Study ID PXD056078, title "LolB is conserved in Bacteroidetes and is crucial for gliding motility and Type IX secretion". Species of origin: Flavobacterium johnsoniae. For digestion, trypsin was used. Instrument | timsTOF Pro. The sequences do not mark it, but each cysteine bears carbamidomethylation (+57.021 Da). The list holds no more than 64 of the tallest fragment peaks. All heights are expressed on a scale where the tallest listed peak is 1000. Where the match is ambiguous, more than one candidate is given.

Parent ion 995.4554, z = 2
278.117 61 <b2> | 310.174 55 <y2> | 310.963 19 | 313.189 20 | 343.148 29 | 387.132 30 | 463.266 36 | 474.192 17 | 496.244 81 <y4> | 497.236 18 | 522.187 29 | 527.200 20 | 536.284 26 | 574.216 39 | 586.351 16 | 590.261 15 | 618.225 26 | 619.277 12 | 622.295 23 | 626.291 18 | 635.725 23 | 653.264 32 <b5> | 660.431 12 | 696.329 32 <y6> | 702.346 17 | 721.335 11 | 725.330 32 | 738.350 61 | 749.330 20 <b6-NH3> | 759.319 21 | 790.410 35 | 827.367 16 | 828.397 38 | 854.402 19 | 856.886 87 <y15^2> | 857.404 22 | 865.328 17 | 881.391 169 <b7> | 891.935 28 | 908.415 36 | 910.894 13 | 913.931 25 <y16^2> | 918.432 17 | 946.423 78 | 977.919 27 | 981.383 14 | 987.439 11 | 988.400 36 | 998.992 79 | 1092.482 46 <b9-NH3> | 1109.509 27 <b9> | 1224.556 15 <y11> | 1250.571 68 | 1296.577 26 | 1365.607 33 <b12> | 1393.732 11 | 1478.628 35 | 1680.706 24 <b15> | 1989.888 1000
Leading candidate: YNNFNLDDIANAEADYK
Probability correct: 90%
Matched intensity: 24%
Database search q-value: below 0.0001
Protein match: Aminopeptidase (Fjoh_4511, A5FBB6)
Observed mass: 1988.896 Da